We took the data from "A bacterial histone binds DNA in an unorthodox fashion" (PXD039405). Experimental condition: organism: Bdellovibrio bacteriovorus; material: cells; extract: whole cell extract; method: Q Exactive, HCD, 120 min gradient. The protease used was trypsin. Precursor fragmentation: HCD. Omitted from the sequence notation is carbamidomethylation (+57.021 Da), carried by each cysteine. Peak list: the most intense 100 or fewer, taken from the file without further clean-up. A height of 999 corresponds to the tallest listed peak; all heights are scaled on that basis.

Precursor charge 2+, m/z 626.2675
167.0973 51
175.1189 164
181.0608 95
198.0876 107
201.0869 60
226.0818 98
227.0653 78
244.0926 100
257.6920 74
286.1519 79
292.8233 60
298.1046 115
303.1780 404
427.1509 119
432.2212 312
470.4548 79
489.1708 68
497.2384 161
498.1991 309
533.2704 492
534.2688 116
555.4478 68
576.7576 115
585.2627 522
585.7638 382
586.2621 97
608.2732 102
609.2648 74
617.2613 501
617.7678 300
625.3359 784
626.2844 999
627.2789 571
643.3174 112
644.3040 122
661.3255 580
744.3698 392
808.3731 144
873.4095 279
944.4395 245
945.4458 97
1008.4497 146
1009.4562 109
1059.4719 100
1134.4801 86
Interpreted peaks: 175.1189 y1, 201.0869 internal AE, 226.0818 b2-H2O, 227.0653 b2-NH3, 244.0926 b2, 286.1519 y2-NH3, 298.1046 b3-NH3, 303.1780 y2, 427.1509 b4-NH3, 432.2212 y3, 533.2704 y4, 534.2688 y4 iso1, 617.2613 precursor-H2O++, 617.7678 precursor-H2O++ iso1, 643.3174 y5-H2O, 644.3040 y5-NH3, 661.3255 y5, 744.3698 y6-CH4SO, 808.3731 y6, 873.4095 y7-CH4SO, 944.4395 y8-CH4SO, 945.4458 y8-CH4SO iso1, 1008.4497 y8, 1009.4562 y8 iso1, 1059.4719 y9-CH4SO
Best hit: QDAEM[Oxidation]QTEQR (secure, 99%)
PTMs: oxidation on M5 | Mass error: +0.6 ppm | Bonds covered: 7 of 9 | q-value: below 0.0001 | Organism: Bdellovibrio bacteriovorus | Measured neutral mass: 1250.520 Da | Order taken from the database: Q1-D2, A3-E4